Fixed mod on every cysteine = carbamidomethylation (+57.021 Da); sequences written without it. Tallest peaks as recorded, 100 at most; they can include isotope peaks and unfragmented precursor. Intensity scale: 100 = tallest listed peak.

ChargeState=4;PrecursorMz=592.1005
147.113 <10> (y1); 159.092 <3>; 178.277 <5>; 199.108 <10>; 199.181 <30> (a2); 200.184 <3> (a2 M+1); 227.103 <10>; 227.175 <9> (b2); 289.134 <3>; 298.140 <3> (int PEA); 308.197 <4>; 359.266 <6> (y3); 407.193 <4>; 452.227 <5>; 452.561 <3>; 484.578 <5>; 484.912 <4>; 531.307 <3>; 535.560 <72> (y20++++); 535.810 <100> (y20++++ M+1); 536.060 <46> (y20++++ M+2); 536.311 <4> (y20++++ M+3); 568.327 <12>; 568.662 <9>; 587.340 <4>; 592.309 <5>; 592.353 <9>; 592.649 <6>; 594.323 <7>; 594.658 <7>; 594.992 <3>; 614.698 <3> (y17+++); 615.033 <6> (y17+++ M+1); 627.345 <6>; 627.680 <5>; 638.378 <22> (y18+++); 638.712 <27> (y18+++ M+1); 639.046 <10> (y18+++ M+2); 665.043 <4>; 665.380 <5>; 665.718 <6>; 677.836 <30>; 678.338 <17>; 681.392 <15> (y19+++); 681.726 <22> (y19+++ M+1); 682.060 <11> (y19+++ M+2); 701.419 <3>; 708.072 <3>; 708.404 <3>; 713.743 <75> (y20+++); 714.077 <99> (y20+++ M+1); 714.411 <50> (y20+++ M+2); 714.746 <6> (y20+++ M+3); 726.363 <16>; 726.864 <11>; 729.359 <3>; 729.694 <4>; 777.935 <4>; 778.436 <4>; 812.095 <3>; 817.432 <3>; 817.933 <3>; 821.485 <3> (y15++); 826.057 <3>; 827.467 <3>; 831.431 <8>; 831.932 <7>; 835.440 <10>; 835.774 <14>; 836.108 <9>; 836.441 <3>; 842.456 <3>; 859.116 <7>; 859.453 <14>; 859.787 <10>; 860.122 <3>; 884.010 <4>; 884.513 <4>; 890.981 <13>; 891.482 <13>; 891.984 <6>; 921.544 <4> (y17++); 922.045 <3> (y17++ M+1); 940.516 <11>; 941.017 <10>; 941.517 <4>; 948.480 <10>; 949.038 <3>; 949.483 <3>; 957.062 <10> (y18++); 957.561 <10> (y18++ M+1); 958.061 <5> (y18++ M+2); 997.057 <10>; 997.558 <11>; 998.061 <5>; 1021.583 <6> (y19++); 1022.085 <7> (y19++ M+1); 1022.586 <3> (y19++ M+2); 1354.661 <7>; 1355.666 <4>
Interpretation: LIPEASISTSRSLPVRALDVLK
Estimated confidence: very likely, 90%
Close rivals: n/a
Modified residues: none; Formula: C105H185N29O32; Explained intensity: 59%; Bond coverage: 7 of 21; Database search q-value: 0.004; Protein's organism: Homo sapiens

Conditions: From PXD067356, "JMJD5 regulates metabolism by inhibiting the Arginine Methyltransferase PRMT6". The study's record names Homo sapiens and Mus musculus. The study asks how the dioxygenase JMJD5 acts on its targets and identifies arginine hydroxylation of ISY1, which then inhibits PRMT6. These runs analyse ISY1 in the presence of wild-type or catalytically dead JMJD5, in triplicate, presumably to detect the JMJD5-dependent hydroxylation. Sample conditions: genotype: JMJD5 catalytically dead mutant. The protein sample was treated with trypsin for digestion. Instrument: Orbitrap Fusion Lumos, HCD.